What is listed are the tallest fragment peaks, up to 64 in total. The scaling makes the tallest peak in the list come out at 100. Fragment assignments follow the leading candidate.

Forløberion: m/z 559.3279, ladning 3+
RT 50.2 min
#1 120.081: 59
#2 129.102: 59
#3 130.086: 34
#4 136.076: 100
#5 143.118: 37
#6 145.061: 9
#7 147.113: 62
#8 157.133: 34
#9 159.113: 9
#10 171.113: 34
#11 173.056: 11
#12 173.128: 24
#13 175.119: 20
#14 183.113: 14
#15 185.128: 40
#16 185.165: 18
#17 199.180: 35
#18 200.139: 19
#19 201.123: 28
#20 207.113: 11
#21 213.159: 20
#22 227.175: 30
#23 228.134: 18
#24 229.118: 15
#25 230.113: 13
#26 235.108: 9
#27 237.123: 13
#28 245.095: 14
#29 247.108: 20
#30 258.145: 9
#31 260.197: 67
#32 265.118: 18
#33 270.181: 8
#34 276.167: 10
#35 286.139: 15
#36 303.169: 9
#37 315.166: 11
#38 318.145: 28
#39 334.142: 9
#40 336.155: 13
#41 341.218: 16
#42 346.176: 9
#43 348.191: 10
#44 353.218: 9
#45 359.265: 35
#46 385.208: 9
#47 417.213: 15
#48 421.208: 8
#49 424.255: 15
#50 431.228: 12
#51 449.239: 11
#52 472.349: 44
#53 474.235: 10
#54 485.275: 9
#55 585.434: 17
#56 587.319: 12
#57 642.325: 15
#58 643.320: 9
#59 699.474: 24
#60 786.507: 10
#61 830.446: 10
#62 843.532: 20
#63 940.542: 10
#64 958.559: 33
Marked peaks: 147.11 = y1 +K, 260.20 = y2 +L, 359.27 = y3 +V, 472.35 = y4 +L, 585.43 = y5 +I, 699.47 = y6 +N, 786.51 = y7 +S, 843.53 = y8 +G, 958.56 = y9 +D, 185.13 = b2 +IA, 348.19 = b3 +Y, 449.24 = b4 +T, 129.10 = y1-H2O, 130.09 = y1-NH3, 940.54 = y9-H2O, 431.23 = b4-H2O, 587.32 = b6-H2O, 157.13 = a2, 143.12 = internal GL-CO, 145.06 = internal GS, 171.11 = internal GL, 173.06 = internal DG, 173.13 = internal TV-CO, 183.11 = internal TV-H2O, 185.17 = internal LV-CO, 199.18 = internal IL-CO, 200.14 = internal NI-CO, 201.12 = internal TV, 207.11 = internal AY-CO, 213.16 = internal LV, 227.18 = internal IL, 228.13 = internal NI, 229.12 = internal LD, 235.11 = internal AY, 237.12 = internal YT-CO, 247.11 = internal YT-H2O, 258.15 = internal TVG, 265.12 = internal YT, 270.18 = internal VGL, 286.14 = internal GLD, 315.17 = internal SNI, 318.15 = internal AYT-H2O, 336.16 = internal AYT, 341.22 = internal NIL, 385.21 = internal VGLD, 421.21 = internal YTVG, 136.08 = imm Y
Best match: IAYTVGLDGSNILVLK
Certainty: almost certain, 99%
Mods: none
Chemical formula: C77H130N18O23
Calculated monoisotopic mass: 1674.9556 Da
Precursor error: +3.7 ppm
Share of listed intensity explained: 82%
Cleavages seen: 12 of 15
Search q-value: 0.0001
Source protein: Flagellar motor switch protein FliN (fliN, C7GBU7)
Residues: 87-102
Species: Roseburia intestinalis

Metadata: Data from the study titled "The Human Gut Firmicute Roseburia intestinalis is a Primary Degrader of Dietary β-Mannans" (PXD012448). The material is from Roseburia intestinalis L1-82. The study asks how the gut Firmicute Roseburia intestinalis degrades dietary β-mannans. Cultures grown on YCFA with glucose or acetylated galactoglucomannan (AcGGM) as sole carbon source were compared by label-free proteomics of gel-fractionated proteins. Sample details: strain: L1-82; genome: PRJNA30005; medium: YCFA with 0.5% glucose; time: mid-exponential phase. Protease used: trypsin. Acquisition: HCD on Q Exactive.